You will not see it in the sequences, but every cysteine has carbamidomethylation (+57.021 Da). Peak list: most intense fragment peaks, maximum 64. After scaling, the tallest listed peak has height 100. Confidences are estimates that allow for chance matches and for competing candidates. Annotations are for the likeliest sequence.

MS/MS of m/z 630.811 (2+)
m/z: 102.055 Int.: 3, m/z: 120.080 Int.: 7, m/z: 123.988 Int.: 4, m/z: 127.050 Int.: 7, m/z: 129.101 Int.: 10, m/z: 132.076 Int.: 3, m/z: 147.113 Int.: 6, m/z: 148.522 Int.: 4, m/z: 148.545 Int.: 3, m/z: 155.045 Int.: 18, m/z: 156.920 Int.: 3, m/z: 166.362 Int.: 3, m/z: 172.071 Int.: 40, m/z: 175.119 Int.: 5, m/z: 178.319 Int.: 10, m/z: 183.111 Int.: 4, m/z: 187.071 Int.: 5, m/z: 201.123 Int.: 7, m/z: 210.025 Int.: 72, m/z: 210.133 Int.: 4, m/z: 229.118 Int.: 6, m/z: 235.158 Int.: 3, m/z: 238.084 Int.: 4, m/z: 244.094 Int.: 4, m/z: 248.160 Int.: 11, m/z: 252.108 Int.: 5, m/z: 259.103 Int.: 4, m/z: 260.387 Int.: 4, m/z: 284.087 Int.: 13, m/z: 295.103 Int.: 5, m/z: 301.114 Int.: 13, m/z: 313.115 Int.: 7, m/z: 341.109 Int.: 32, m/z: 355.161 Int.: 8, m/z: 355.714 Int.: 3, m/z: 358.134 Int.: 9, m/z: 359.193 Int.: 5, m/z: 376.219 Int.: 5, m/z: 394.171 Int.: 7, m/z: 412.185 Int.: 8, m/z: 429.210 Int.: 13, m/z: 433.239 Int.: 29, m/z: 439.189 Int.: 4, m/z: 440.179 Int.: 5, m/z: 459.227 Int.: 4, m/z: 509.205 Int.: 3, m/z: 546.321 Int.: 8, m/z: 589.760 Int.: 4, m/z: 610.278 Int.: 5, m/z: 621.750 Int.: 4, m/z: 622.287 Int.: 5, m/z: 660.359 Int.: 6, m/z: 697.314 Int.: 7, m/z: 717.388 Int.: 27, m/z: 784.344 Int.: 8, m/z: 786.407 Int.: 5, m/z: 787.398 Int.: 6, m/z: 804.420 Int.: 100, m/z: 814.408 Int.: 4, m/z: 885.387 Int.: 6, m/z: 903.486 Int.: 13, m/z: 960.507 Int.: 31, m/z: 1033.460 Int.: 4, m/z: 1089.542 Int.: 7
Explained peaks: 147.11 (y1) | 248.16 (y2) | 376.22 (y3) | 433.24 (y4) | 546.32 (y5) | 660.36 (y6) | 717.39 (y7) | 359.19 (y7^2) | 804.42 (y8) | 903.49 (y9) | 960.51 (y10) | 1089.54 (y11) | 172.07 (b2) | 301.11 (b3) | 358.13 (b4) | 129.10 (y1-18) | 786.41 (y8-18) | 787.40 (y8-17) | 155.05 (b2-17) | 284.09 (b3-17) | 341.11 (b4-17) | 439.19 (b5-18) | 440.18 (b5-17) | 622.29 (precursor-17^2) | 187.07 (int. EG) | 244.09 (int. NE) | 259.10 (int. SGN) | 102.06 (Imm-E)
Sequence: GNEGVSGNIGQTK [0.99]
Chemical formula: C50H85N17O21
Theoretical neutral mass: 1259.6106 Da
Backbone bonds with an ion: 11 of 12

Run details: The peptides come from proteins digested with trypsin. The mass spectrometer was Orbitrap Fusion Lumos.